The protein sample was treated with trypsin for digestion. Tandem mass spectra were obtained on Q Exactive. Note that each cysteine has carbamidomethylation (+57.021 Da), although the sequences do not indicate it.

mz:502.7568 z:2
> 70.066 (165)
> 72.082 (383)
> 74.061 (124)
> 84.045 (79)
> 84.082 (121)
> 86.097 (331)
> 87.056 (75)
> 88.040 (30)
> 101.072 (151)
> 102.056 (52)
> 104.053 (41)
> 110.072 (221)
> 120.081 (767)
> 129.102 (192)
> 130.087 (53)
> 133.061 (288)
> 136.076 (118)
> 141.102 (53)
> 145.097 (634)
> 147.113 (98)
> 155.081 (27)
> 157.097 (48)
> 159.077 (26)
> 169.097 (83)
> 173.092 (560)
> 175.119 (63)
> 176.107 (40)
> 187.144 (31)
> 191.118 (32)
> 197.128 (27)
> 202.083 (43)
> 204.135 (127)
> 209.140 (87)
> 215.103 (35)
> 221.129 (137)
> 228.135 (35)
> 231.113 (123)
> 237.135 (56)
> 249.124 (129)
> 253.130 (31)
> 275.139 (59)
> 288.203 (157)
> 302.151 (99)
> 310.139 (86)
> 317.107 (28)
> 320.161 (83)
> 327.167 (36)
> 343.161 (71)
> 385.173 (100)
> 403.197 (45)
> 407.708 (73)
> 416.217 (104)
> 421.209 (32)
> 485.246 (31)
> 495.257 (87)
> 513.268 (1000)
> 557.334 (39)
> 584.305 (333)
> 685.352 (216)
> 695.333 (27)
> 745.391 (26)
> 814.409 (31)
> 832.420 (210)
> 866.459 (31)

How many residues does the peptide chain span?
Its length is 10 residues.

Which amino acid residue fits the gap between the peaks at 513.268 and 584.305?
The match is alanine (A): gap 71.037, residue mass 71.037.

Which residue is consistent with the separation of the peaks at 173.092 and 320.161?
The separation is 147.069, consistent with phenylalanine (F) at residue mass 147.068.

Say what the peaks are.
m/z 147.113: y1 +K
m/z 204.135: y2 +G
m/z 416.217: y4 +PD
m/z 513.268: y5 +P
m/z 584.305: y6 +A
m/z 685.352: y7 +T
m/z 832.420: y8 +F
m/z 173.092: b2 +TA
m/z 320.161: b3 +F
m/z 421.209: b4 +T
m/z 129.102: y1-18
m/z 130.087: y1-17
m/z 495.257: y5-18
m/z 814.409: y8-18
m/z 407.708: y8-18(2+)
m/z 155.081: b2-18
m/z 302.151: b3-18
m/z 403.197: b4-18
m/z 74.061: a1
m/z 145.097: a2
m/z 141.102: int AP-28
m/z 169.097: int AP
m/z 221.129: int FT-28
m/z 231.113: int FT-18
m/z 249.124: int FT
m/z 310.139: int PPD
m/z 70.066: immonium P
m/z 84.082: immonium K-17
m/z 88.040: immonium D
m/z 120.081: immonium F

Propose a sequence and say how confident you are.
TAFTAPPDGK, 99%

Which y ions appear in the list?
y1, y2, y4, y5, y6, y7 and y8.

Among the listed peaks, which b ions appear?
b2, b3 and b4.